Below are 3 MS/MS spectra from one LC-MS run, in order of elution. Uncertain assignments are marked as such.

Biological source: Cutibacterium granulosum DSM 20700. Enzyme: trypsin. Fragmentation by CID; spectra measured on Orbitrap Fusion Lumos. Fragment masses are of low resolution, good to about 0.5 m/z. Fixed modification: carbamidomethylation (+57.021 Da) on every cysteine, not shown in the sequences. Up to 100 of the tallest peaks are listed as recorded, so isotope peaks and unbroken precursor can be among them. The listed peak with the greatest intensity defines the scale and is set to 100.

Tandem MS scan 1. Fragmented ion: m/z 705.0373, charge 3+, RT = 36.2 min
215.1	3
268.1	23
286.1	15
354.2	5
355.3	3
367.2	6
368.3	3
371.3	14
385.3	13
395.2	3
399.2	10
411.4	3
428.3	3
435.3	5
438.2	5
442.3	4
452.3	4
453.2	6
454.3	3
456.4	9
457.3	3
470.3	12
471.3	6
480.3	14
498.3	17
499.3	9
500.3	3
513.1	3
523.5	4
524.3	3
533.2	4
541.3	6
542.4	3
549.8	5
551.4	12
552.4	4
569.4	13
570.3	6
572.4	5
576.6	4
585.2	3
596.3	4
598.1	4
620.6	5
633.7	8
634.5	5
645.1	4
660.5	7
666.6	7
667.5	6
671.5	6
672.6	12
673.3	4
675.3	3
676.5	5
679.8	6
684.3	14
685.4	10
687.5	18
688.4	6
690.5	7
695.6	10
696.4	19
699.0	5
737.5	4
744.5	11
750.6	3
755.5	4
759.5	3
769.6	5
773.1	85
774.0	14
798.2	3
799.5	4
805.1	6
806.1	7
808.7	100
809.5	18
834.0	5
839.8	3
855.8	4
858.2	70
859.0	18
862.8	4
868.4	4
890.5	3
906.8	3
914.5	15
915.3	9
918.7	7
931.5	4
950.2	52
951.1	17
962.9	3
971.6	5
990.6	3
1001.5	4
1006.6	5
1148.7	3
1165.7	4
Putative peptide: LTALVAGEYHVDHGTITSTK
Estimated confidence: 99%
Fragment matches: 744.5 (y13++) | 773.1 (y14++) | 808.7 (y15++) | 858.2 (y16++) | 914.5 (y17++) | 950.2 (y18++) | 633.7 (y18+++) | 215.1 (b2) | 286.1 (b3) | 399.2 (b4) | 498.3 (b5) | 569.4 (b6) | 755.5 (b8) | 268.1 (b3-H2O) | 551.4 (b6-H2O) | 371.3 (a4) | 470.3 (a5) | 480.3 (b5-H2O or y9++) | 552.4 (b6-H2O isotope) | 570.3 (b6 isotope)

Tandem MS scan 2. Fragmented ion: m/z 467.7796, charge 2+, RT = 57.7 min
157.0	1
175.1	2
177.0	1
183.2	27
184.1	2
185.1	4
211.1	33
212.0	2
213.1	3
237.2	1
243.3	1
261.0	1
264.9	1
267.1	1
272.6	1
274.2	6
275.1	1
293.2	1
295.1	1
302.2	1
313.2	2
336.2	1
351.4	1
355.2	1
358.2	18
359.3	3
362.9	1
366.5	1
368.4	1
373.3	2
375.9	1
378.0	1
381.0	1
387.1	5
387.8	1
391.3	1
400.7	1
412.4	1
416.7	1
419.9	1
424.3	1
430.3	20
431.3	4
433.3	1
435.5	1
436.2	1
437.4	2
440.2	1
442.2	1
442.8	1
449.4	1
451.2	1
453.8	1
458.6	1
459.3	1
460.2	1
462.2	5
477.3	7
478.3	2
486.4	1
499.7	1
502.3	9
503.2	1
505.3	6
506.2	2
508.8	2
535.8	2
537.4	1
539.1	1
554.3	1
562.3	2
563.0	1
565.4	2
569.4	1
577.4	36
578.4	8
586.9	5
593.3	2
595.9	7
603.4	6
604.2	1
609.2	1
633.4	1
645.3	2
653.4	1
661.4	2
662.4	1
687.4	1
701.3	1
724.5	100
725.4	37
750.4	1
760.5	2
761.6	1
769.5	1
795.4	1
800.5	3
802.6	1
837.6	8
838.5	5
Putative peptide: PLFFGVVR
Estimated confidence: 99%
Fragment matches: 274.2 (y2) | 373.3 (y3) | 430.3 (y4) | 577.4 (y5) | 724.5 (y6) | 837.6 (y7) | 211.1 (b2) | 358.2 (b3) | 505.3 (b4) | 760.5 (b7) | 183.2 (a2) | 477.3 (a4) | 359.3 (b3 isotope) | 431.3 (y4 isotope) | 506.2 (b4 isotope) | 578.4 (y5 isotope) | 725.4 (y6 isotope) | 761.6 (b7 isotope) | 838.5 (y7 isotope)

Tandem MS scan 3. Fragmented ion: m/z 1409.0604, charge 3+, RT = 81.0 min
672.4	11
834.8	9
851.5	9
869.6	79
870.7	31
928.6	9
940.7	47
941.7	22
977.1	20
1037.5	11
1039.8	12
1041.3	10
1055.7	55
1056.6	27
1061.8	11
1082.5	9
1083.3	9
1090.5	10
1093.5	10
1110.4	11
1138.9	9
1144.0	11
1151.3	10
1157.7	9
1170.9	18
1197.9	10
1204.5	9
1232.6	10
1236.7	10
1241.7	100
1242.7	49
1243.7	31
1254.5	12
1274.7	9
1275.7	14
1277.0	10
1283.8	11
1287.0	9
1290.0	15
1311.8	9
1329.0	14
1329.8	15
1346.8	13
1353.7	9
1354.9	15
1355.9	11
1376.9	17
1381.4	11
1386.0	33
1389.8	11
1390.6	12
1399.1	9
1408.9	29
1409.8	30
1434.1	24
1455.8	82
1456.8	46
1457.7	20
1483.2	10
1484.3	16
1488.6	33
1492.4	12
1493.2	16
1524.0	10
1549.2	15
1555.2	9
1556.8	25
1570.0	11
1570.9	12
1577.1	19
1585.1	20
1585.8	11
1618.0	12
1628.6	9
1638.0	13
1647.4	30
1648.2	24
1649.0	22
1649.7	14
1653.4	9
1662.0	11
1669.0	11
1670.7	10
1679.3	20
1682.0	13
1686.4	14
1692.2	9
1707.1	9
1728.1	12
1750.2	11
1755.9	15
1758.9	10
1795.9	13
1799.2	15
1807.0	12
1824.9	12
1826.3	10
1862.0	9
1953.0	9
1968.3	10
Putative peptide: TVVGN[Deamidated]HITSLEMAGCSLTLLGASDDLITLWDAPVNTLGLR
Estimated confidence: 40%
Close rivals: TVVGNHITSLEMAGCSLTLLGASDDLITLWDAPVNTLGLR selected as M+1 15%
Fragment matches for the leading candidate: 869.6 (y8) | 940.7 (y9) | 1055.7 (y10) | 1241.7 (y11) | 1354.9 (y12) | 1455.8 (y13) | 1682.0 (y15) | 1157.7 (b23++) | 1386.0 (b27++) | 1585.8 (b30++) | 851.5 (y8-H2O) | 1041.3 (b20-H2O++) | 1376.9 (b27-H2O++) | 870.7 (y8 isotope) | 941.7 (y9 isotope) | 1056.6 (y10 isotope) | 1242.7 (y11 isotope) | 1355.9 (y12 isotope) | 1456.8 (y13 isotope)